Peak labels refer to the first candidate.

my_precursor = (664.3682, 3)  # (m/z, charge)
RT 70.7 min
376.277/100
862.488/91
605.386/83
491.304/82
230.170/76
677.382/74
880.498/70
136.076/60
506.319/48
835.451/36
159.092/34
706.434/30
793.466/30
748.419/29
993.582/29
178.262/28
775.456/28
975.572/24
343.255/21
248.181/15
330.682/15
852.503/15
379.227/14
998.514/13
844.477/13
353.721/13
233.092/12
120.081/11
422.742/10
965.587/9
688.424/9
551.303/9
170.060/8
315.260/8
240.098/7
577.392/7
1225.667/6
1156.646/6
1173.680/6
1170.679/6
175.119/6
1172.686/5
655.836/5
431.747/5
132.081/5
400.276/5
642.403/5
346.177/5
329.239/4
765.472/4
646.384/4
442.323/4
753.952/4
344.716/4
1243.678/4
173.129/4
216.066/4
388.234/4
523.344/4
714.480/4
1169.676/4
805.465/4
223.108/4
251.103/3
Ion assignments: y1 +K(+229.16) at 376.277 | y2 +D at 491.304 | y3 +W at 677.382 | y4 +A at 748.419 | y5 +S at 835.451 | y6 +Y at 998.514 | b1 +(+229.16)-L at 343.255 | b2 +Y at 506.319 | b3 +V at 605.386 | b4 +T at 706.434 | b5 +S at 793.466 | b6 +S at 880.498 | b7 +L at 993.582 | b8 +Y at 1156.646 | b9 +S at 1243.678 | y3-NH3²⁺ at 330.682 | b4-H2O at 688.424 | b5-H2O at 775.456 | b6-H2O at 862.488 | b7-H2O at 975.572 | b9-H2O at 1225.667 | a1 at 315.260 | a3 at 577.392 | a5 at 765.472 | a6 at 852.503 | a7 at 965.587 | int. YS-CO at 223.108 | int. YS-H2O at 233.092 | int. YS at 251.103 | immonium Y at 136.076 | immonium W at 159.092 | cleaved tag at 230.170
Likeliest peptide: (+229.16)-LYVTSSLYSAWDK(+229.16)
Estimated confidence: secure, 99%
Other candidates: none in contention
Molecular formula: C88[13C]8H145N17[15N]2O26
Explained intensity: 82%
Bond coverage: 12 of 12
Order not shown by the fragments: none

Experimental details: Organism(s): Cricetulus griseus. RIPA lysis, DTT/iodoacetamide, SP3 cleanup, on-bead trypsin digestion, TMT10plex labelling, pooling, basic reversed-phase fractionation into 24 fractions; nanoLC C18 90 min gradient, Orbitrap Fusion Lumos, data-dependent top-15 HCD MS2. Recorded for this sample: tmt channels: CHO-K1-IgG cells, CHL-YN-IgG cells, lung tissue (triplicates); fraction: 24. Enzyme: trypsin. Note that the data were acquired on Orbitrap Fusion Lumos with HCD fragmentation.